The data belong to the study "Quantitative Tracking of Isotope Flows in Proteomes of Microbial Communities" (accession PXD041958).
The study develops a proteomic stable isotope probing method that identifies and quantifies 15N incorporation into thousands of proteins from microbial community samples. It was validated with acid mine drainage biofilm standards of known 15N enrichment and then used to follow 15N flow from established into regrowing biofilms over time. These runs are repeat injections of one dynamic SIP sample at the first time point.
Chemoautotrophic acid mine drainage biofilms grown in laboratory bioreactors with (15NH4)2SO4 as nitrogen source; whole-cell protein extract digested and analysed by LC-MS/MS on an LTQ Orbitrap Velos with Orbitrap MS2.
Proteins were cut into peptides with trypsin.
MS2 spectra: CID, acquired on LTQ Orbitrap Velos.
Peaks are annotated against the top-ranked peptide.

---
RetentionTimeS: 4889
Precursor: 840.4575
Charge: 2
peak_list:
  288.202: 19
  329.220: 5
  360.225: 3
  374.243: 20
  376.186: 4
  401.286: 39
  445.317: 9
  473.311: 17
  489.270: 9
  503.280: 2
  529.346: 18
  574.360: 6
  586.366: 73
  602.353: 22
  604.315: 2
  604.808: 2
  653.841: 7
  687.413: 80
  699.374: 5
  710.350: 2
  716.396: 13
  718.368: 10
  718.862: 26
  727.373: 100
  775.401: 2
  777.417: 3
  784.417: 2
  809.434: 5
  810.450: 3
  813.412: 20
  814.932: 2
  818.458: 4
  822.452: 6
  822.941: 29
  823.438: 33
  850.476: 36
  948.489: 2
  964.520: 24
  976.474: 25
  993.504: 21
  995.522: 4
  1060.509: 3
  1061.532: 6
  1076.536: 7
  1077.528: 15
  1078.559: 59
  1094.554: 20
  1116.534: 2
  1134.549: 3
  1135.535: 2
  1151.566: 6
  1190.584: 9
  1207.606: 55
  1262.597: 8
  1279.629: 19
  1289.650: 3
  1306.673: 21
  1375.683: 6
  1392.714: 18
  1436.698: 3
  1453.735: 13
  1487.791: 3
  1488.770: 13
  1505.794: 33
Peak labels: 288.20 -> y2 +LR, 401.29 -> y3 +L, 529.35 -> y4 +Q, 586.37 -> y5 +G, 687.41 -> y6 +T, 850.48 -> y7 +Y, 964.52 -> y8 +N, 1078.56 -> y9 +N, 1207.61 -> y10 +E, 1306.67 -> y11 +V, 653.84 -> y11^2+, 1453.74 -> y12 +F, 727.37 -> y12^2+, 374.24 -> b3 +IIF, 473.31 -> b4 +V, 602.35 -> b5 +E, 716.40 -> b6 +N, 993.50 -> b8 +NY, 1094.55 -> b9 +T, 1151.57 -> b10 +G, 1279.63 -> b11 +Q, 1392.71 -> b12 +L, 1505.79 -> b13 +L, 1061.53 -> y9-NH3, 1190.58 -> y10-NH3, 1289.65 -> y11-NH3, 718.37 -> y12-H2O^2+, 718.86 -> y12-NH3^2+, 775.40 -> y13-NH3^2+, 699.37 -> b6-NH3, 813.41 -> b7-NH3, 976.47 -> b8-NH3, 1076.54 -> b9-H2O, 1077.53 -> b9-NH3, 1134.55 -> b10-NH3, 1262.60 -> b11-NH3, 1375.68 -> b12-NH3, 1487.79 -> b13-H2O, 1488.77 -> b13-NH3, 445.32 -> a4, 574.36 -> a5, 360.23 -> int. IFV, 376.19 -> int. FVE, 489.27 -> int. IFVE
Peptide: IIFVENNYTGQLLR (almost certain)
PTMs: none | Monoisotopic mass: 1678.9043 Da | Mass error: -2.3 ppm | Explained intensity: 89% | Backbone bonds with an ion: 12 of 13 | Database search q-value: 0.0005 | Measured neutral mass: 1678.900 Da